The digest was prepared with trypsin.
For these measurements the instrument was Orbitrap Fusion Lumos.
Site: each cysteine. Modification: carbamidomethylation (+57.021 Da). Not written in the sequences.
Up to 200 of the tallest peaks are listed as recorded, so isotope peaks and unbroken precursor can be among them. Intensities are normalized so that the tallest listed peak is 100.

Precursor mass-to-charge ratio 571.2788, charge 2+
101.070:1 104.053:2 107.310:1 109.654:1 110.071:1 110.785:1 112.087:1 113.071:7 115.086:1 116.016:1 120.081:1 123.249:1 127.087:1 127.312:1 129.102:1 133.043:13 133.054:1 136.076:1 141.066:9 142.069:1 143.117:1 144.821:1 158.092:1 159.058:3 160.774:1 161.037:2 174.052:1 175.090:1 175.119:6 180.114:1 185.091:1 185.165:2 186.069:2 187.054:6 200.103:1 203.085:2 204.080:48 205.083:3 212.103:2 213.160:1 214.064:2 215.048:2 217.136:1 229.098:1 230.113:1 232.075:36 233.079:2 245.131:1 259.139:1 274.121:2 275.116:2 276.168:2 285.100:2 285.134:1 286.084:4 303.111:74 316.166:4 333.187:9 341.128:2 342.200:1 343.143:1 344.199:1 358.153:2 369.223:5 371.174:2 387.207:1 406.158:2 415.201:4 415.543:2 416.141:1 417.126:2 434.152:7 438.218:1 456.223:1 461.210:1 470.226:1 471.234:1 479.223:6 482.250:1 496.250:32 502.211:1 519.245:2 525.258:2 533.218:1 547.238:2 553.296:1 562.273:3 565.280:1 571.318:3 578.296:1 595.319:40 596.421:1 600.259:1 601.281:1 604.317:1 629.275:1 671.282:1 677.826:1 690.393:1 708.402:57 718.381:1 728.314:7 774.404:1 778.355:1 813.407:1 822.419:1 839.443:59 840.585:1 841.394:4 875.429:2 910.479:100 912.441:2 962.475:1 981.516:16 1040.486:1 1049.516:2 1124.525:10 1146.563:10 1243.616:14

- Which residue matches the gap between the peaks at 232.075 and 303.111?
  For a gap of 71.036, the match is alanine (A), with residue mass 71.037.

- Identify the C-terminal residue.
  Arginine (R).

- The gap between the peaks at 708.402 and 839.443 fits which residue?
  They sit 131.041 apart, and that matches methionine (M) (residue mass 131.040).

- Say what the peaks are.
  y1 +R 175.119, y2 +T 276.168, y3 +G 333.187, y4 +Y 496.250, y5 +V 595.319, y6 +L 708.402, y7 +M 839.443, y8 +A 910.479, y9 +A 981.516, b2 +CA 232.075, b3 +A 303.111, b4 +M 434.152, b5 +L 547.238, y1-17 158.092, y2-17 259.139, y4-17 479.223, y5-17 578.296, y6-18 690.393, y7-17 822.419, b2-18 214.064, b3-18 285.100, b4-18 416.141, a1 133.043, a2 204.080, a3 275.116, a4 406.158, a5 519.245, p-18(2+) 562.273, int AM-28 175.090, int LV-28 185.165, int AM 203.085, int LV 213.160, int ML-28 217.136, int ML 245.131, int AAM 274.121, int AML 316.166, int MLV 344.199, int AAML 387.207, imm M 104.053, imm R-17 112.087, imm Y 136.076, a2 isotope 205.083, b2 isotope 233.079

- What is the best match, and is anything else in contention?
  CAAMLVYGTR
Match probability: 99%

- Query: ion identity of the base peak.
  m/z 910.479 = y8; the last 8 residues (AMLVYGTR), charge 1+.

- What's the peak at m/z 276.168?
  m/z 276.168 represents y2, namely the last 2 residues (TR), charge 1+.

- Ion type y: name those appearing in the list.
  y1, y2, y3, y4, y5, y6, y7, y8 and y9.